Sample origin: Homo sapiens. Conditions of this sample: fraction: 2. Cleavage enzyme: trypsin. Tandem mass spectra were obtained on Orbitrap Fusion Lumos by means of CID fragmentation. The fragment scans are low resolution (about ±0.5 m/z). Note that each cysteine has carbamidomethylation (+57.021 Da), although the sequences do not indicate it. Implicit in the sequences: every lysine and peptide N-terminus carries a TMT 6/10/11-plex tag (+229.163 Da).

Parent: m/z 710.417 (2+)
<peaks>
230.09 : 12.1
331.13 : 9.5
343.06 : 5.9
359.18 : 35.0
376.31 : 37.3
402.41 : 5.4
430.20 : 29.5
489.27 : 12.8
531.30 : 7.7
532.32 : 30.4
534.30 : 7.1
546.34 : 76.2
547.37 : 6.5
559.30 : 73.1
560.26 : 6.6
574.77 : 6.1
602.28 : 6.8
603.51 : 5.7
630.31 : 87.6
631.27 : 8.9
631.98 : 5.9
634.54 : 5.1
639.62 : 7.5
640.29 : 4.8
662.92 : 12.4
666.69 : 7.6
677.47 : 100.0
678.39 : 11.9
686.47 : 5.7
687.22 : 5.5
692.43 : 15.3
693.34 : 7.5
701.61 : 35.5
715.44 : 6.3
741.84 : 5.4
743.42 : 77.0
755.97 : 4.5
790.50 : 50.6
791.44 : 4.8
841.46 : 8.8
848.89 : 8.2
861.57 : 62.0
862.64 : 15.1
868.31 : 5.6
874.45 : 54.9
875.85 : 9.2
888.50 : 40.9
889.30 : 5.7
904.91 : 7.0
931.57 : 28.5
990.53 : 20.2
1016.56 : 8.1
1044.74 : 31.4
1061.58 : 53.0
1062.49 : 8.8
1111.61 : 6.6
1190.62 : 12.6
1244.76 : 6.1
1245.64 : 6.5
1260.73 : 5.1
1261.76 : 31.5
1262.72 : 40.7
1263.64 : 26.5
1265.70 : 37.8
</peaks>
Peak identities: 331.13: a1 | 359.18: b1 | 376.31: y1 | 430.20: b2 | 489.27: y2 | 546.34: y3 | 547.37: y3 13C | 559.30: b3 | 560.26: b3 13C | 602.28: a4 | 630.31: b4 | 631.27: b4 13C | 677.47: y4 | 678.39: y4 13C | 701.61: prec-18^2+ | 715.44: a5 | 743.42: b5 | 790.50: y5 | 791.44: y5 13C | 861.57: y6 | 862.64: y6 13C | 874.45: b6 | 931.57: b7 | 990.53: y7 | 1016.56: a8 | 1061.58: y8 | 1062.49: y8 13C
Call: EAEAIMGLK
Reliability: almost certain, 99%
Molecular formula: C57[13C]8H112N12[15N]2O18S
Matched intensity: 67%
Bond coverage: 8 of 8
Protein match: Ecotropic viral integration site 5 protein homolog (EVI5, O60447)
Measured neutral mass: 1418.819 Da
Residues whose order the peaks leave open: none